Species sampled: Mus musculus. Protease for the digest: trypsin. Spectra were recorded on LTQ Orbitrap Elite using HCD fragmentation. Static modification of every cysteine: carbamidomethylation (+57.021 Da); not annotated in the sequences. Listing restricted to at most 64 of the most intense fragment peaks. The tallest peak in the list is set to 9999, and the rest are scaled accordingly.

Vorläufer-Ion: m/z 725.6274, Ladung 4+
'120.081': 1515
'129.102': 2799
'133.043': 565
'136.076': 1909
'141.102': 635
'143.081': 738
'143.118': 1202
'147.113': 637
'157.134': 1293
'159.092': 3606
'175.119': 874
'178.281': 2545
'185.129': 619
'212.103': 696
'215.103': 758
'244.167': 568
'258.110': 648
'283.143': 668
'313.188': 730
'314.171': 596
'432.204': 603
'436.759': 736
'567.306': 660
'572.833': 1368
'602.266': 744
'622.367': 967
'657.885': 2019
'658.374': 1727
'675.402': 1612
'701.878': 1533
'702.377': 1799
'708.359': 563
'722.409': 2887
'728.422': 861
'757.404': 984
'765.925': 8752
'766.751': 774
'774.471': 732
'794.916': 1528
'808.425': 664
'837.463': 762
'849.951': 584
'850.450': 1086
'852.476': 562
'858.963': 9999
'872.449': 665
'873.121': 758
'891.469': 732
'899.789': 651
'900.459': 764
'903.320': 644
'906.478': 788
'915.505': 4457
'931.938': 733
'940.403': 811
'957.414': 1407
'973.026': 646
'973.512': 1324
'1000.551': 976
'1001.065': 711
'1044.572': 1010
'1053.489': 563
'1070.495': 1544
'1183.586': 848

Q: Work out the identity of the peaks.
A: 147.113 is y1, 572.833 is y9 2+, 622.367 is y10 2+, 657.885 is y11 2+, 722.409 is y12 2+, 765.925 is y13 2+, 858.963 is y14 2+, 915.505 is y15 2+, 1000.551 is y17 2+, 766.751 is y20 3+, 185.129 is b2, 313.188 is b3, 602.266 is b5, 957.414 is b9, 1070.495 is b10, 1183.586 is b11, 129.102 is y1-H2O, 757.404 is y13-NH3 2+, 849.951 is y14-H2O 2+, 850.450 is y14-NH3 2+, 157.134 is a2, 212.103 is int PN, 258.110 is int QE, 314.171 is int LEA, 120.081 is imm F, 133.043 is imm C(cam), 159.092 is imm W

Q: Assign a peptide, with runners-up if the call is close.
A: ALQECPNSGILWSEAVFLEARPQRK (0.99)